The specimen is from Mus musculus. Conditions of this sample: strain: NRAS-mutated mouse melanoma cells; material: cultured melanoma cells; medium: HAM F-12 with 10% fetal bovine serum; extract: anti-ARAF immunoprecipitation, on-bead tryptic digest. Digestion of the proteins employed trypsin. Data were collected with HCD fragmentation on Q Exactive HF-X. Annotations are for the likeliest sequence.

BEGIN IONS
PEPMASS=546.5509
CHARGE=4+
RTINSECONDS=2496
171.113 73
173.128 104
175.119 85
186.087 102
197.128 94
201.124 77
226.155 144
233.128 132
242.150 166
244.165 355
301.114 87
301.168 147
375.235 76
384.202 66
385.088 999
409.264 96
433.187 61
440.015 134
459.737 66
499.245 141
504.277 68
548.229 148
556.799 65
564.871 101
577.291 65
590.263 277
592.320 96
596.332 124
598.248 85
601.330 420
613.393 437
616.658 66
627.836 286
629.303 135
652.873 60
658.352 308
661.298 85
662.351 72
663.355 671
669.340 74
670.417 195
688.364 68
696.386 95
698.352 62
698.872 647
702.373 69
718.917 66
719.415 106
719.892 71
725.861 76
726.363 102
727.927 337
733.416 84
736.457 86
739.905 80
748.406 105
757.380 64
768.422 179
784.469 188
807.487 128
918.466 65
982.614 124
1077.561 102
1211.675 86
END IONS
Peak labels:
ion	m/z
y2-H2O	226.155
y2	244.165
b3	301.114
y10^3	409.264
y9^2	564.871
b6-H2O	598.248
y10^2	613.393
y11^2	670.417
y12-H2O^2	718.917
y12-NH3^2	719.415
y12^2	727.927
y13^2	784.469
Suggested sequence: NGEESVIDNPYLRPVKKPK
Confidence: highly likely
Could also be: none
Elemental formula: C97H159N27O30; Monoisotopic mass: 2182.1746 Da; Precursor error: -0.1 ppm; Explained intensity: 22%; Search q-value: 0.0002; From protein: Transcription initiation factor TFIID subunit 8 (Taf8, Q9EQH4); Residues whose order the peaks leave open: N1-E3, E4-V6, Y11-K17, P18-K19